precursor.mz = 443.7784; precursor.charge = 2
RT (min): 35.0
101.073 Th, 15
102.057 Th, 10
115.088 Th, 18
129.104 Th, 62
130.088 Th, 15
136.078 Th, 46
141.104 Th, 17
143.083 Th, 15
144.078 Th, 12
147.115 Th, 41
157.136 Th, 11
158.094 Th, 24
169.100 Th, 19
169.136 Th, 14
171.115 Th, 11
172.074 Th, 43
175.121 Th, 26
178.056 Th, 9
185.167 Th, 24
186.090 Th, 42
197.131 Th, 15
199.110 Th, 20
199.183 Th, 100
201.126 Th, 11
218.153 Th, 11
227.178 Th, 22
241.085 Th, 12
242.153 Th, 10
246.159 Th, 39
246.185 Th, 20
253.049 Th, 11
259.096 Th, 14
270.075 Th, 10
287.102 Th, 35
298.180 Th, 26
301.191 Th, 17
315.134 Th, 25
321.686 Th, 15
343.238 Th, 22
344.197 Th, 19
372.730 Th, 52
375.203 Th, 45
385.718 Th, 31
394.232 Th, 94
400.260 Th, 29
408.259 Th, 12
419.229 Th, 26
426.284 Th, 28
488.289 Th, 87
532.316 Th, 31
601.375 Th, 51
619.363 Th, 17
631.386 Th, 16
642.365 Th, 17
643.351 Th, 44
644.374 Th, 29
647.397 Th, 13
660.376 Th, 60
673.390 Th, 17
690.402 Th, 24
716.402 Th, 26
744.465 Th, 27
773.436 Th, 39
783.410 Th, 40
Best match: IIQLSNAK (99%)
Modified residues: none
Chemical formula: C39H71N11O12
Calculated mass: 885.5284 Da
Precursor mass error: +15.6 ppm
Cleavages seen: 5 of 7
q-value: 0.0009
Protein: ATP-binding protein (KIJ12_01820, A0A9Q3XSH8)
Residues: 487-494
Peaks accounted for:
m/z 147.12: y(1) +K
m/z 218.15: y(2) +A
m/z 419.23: y(4) +SN
m/z 532.32: y(5) +L
m/z 660.38: y(6) +Q
m/z 227.18: b(2) +II
m/z 129.10: y(1)-H2O
m/z 130.09: y(1)-NH3
m/z 201.13: y(2)-NH3
m/z 642.37: y(6)-H2O
m/z 643.35: y(6)-NH3
m/z 321.69: y(6)-H2O^2
m/z 199.18: a(2)
m/z 101.07: imm Q
Probable co-eluting peptide: NGDILEAR, 2+, precursor 444.24. Ions: b(2) 172.07, y(1) 175.12, y(2) 246.16, b(3) 287.10, y(3) 375.20, y(4) 488.29, y(5) 601.38, y(6) 716.40

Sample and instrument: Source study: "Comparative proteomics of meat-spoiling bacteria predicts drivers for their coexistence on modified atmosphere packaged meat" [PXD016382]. The sample: material: bacterial cells; medium: meat simulation medium; time: exponential growth phase. Cleaved with trypsin. Peptides were fragmented with HCD and the spectra were recorded on Q Exactive HF-X.